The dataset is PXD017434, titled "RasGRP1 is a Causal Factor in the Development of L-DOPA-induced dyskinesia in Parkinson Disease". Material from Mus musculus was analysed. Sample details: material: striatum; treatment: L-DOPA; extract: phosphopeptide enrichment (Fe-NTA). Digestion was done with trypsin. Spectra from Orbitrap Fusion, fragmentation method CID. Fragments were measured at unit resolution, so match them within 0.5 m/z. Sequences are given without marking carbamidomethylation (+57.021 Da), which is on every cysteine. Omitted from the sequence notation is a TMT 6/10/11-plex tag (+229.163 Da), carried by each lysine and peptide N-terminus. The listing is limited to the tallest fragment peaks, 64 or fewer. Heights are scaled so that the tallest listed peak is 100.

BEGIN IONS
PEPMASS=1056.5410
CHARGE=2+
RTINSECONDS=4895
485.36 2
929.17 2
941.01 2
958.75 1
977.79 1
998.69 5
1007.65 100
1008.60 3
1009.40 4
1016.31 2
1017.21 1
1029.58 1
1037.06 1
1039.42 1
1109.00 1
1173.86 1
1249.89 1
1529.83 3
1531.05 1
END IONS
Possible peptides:
- AKEEQELQDIQS(+79.97)R (prob. 60%)
Matched peaks: [(485.36, "y4-H3PO4"), (1007.65, "precursor-H3PO4++"), (1529.83, "b9")]